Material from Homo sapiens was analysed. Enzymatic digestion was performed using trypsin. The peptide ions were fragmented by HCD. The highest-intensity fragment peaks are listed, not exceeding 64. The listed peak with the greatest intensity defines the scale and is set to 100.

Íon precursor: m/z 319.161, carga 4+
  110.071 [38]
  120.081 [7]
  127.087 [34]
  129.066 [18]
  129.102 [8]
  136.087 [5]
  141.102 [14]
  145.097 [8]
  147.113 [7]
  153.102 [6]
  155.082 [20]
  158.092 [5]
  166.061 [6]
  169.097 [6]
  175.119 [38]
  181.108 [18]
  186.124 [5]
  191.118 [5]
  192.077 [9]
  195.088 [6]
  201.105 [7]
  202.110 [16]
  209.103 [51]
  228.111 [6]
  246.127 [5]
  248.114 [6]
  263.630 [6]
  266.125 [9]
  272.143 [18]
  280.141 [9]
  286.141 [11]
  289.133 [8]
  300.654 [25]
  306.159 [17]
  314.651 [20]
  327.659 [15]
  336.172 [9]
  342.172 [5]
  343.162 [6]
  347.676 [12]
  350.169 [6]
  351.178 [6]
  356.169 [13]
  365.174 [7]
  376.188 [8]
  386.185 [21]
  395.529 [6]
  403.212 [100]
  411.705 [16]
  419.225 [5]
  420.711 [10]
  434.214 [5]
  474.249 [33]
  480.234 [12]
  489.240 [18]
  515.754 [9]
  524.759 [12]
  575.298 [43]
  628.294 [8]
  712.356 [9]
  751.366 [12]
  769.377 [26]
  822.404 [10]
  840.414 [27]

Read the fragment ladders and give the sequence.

Precursor m/z 319.161 at 4+ works out to 1272.615 Da neutral mass.

y series, C-terminal residue first, counted from water plus a proton (19.018):
y1 175.119: +156.101 = R
y2 306.159: +131.040 = M
y3 403.212: +97.053 = P
y4 474.249: +71.037 = A
y5 575.298: +101.049 = T
y6 712.356: +137.058 = H
y7 769.377: +57.021 = G
y8 840.414: +71.037 = A
Delta mass, final y ion to intact peptide (MH+): 433.21 = an unresolved gap

Starting from a proton (1.007), the b series reads from the N-terminus:
b? 129.066: +128.059 = a gap that may be Q, or A + G (this step gives no order)
b? 434.214: +305.148 = an unresolved gap

So far the sequence reads [128.059 Da][305.148 Da]AGHTAPMR, with masses in place of the unread parts.

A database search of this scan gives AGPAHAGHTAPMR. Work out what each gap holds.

- AG: calculated 128.059, observed 128.059
- PAH: calculated 305.149, observed 305.148
Total: 1272.615 Da calculated, 1272.615 Da from the precursor.

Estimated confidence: 99%
Identified fragments:
| m/z | ion |
|---|---|
| 403.212 | y3 |
| 209.103 | internal AH |
| 575.298 | y5 |
| 175.119 | y1 |
| 110.071 | imm(H) |
| 127.087 | internal GP-CO |
| 474.249 | y4 |
| 840.414 | y8 |
| 769.377 | y7 |
| 386.185 | y3-NH3 |
| 155.082 | internal GP |
| 489.240 | y9++ |
| 129.066 | b2 |
| 181.108 | internal AH-CO |
| 306.159 | y2 |
| 202.110 | y3++ |
| 411.705 | y8-H2O++ |
| 141.102 | internal PA-CO |
| 347.676 | y6-H2O++ |
| 751.366 | y7-H2O |
| 480.234 | y9-H2O++ |
| 524.759 | y10++ |
| 822.404 | y8-H2O |
| 420.711 | y8++ |
| 266.125 | internal HAG |
| 280.141 | internal AHA |
| 712.356 | y6 |
| 515.754 | y10-H2O++ |
| 289.133 | y2-NH3 |
| 376.188 | y7-H2O++ |
| 169.097 | internal PA |
| 350.169 | b8++ |
| 195.088 | internal GH |
| 158.092 | y1-NH3 |
| 434.214 | b5 |